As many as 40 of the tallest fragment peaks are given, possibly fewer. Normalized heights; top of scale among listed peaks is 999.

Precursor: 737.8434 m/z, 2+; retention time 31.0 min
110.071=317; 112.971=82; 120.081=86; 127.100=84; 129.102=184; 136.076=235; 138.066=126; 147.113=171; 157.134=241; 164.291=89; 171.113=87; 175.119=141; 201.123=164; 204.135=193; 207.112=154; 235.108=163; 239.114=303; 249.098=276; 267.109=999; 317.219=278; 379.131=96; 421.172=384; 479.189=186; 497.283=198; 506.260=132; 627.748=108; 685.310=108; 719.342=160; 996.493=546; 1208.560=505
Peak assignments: 175.119 = y1+, 497.283 = y5+, 996.493 = y9+, 267.109 = b2+, 479.189 = b4+, 249.098 = b2-H2O+, 239.114 = a2+, 110.071 = H immonium
Interpretation: HEPDPC[+57.0215]LEPAPGR
Match probability: 90%
Modified residues: carbamidomethylation on C6; Formula: C62H95N19O21S; Theoretical neutral mass: 1473.6671 Da; Error: +3.5 ppm

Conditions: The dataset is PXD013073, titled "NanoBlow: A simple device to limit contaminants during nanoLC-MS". Derived from Mus musculus. Sample details: material: brain tryptic digest; dose: 100 ng peptide injected. Digestion was done with trypsin. Instrument = Q Exactive; fragmentation = HCD.